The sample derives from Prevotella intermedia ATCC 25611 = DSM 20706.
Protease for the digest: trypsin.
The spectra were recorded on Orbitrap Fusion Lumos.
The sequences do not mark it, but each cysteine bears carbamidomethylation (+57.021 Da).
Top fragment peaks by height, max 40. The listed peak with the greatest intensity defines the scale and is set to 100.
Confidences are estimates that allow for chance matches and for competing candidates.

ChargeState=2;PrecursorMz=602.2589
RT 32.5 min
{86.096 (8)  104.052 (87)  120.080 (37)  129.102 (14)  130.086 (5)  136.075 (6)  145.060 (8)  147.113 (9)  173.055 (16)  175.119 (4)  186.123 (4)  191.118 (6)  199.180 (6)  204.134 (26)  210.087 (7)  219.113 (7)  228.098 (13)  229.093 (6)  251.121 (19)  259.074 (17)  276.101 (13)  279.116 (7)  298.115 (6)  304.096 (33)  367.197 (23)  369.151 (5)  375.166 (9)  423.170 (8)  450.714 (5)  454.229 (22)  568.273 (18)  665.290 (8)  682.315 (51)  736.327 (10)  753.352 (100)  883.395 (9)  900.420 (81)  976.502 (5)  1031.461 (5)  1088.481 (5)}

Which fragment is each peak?
- 104.052: Imm-M
- 120.080: Imm-F
- 129.102: y1-H2O
- 130.086: y1-NH3
- 136.075: Imm-Y
- 145.060: a2
- 147.113: y1
- 173.055: b2
- 186.123: y2-H2O
- 191.118: internal-FA-CO
- 204.134: y2
- 219.113: internal-FA
- 229.093: internal-NN
- 251.121: internal-MF-CO
- 276.101: a3
- 279.116: internal-MF
- 304.096: b3
- 367.197: y3
- 450.714: y8 2+
- 454.229: y4
- 568.273: y5
- 665.290: y6-NH3
- 682.315: y6
- 736.327: y7-NH3
- 753.352: y7
- 883.395: y8-NH3
- 900.420: y8
- 1031.461: y9
- 1088.481: y10

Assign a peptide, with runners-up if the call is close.
N(+0.98)GMFANNSYGK (confidence 99%)

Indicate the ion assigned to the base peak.
m/z 753.352: y7, the last 7 residues (ANNSYGK), charge 1+.

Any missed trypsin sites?
None were missed.